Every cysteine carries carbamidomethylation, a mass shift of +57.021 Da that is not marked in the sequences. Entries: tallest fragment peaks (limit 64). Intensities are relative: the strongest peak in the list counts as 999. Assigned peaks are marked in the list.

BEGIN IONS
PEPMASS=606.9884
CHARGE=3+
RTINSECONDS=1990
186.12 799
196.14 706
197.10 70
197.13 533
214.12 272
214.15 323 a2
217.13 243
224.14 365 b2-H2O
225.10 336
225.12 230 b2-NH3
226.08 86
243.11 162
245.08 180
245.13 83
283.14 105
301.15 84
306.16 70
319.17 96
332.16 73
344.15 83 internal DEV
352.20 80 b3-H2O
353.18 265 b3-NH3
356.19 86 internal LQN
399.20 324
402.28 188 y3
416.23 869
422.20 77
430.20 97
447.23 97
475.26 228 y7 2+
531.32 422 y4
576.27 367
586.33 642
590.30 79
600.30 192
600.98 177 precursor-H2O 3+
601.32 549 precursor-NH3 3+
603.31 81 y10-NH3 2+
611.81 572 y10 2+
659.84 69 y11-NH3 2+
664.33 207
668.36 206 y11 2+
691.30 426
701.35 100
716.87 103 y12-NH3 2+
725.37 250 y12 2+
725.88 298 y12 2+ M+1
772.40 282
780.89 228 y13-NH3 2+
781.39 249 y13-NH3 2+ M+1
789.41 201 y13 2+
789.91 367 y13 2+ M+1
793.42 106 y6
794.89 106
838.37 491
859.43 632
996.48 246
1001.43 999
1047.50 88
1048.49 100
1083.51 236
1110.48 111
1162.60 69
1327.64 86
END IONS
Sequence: QLQNLGTDRFDEVKR
P(correct): 0.99
Molecular formula: C77H127N25O26
Precursor mass error: +2.7 ppm
Bond coverage: 8 of 14
Order not fixed by the main ion series: Q1-L2, G6-D8, F10-D11, V13-R15

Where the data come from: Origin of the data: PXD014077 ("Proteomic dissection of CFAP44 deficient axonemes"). The biological source of the sample is Leishmania mexicana MHOM/GT/2001/U1103. Digestion protease: trypsin. The instrument was Q Exactive, and the fragmentation method was HCD.